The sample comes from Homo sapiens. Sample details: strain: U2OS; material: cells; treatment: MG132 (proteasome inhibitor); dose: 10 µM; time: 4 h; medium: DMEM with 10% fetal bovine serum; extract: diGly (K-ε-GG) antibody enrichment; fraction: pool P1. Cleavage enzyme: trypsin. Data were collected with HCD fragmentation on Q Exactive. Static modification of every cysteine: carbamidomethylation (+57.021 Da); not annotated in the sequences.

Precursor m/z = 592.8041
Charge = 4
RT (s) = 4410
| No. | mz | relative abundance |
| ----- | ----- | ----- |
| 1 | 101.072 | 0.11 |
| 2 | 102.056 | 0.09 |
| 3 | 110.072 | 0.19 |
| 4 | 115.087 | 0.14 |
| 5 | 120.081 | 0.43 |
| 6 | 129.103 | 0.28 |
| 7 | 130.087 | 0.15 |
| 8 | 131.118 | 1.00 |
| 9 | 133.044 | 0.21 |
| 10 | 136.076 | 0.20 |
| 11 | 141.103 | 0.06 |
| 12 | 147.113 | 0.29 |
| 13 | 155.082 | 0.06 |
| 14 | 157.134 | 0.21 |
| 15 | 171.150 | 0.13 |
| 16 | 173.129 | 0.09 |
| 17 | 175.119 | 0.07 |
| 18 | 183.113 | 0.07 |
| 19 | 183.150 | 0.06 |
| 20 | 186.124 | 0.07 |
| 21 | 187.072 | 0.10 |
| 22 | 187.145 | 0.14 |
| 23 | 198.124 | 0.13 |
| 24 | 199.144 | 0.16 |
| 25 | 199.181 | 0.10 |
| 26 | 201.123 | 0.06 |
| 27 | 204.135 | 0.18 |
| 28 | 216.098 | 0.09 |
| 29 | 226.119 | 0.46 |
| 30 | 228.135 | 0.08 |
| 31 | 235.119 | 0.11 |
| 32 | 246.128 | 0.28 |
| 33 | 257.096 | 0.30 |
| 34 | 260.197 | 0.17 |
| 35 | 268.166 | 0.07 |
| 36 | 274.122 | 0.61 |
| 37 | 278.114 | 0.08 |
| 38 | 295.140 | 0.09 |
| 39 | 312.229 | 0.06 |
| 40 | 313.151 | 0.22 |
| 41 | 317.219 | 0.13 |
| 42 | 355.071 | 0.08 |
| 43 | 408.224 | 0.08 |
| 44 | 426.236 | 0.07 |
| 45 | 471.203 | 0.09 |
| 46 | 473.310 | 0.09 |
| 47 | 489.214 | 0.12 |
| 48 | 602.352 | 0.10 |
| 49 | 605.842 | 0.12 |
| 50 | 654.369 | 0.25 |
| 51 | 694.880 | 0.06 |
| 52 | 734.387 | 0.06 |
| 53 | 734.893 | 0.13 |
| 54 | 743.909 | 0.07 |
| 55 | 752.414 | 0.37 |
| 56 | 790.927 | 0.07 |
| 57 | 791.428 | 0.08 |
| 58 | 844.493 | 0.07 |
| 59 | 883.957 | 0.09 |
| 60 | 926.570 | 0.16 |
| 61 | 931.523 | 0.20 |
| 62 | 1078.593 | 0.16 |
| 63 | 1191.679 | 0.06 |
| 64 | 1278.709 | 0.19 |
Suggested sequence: LCQSLGELCPHLK(gg)QCILGK 0.99
Modifications: a diglycine remnant of ubiquitin on K13
Elemental formula: C100H170N30O30S3
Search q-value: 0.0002
Protein match: Conserved oligomeric Golgi complex subunit 1 (COG1, Q8WTW3)
Position in protein: 617-635
Neutral mass: 2367.187 Da
Order not shown by the fragments: L1-C2, Q3-S4, G6-E7, H11-I16
Fragment ions:
ion	m/z
y1+	147.113
y2+	204.135
y3+	317.219
y9++	605.842
y10++	654.369
y11++	734.387
y12++	790.927
y14++	883.957
b2+	274.122
b4+	489.214
y1-H2O+	129.103
y1-NH3+	130.087
y2-H2O+	186.124
b4-H2O+	471.203
a2+	246.128
Q immonium	101.072
E immonium	102.056
H immonium	110.072
C(cam) immonium	133.044
y12++ M+1	791.428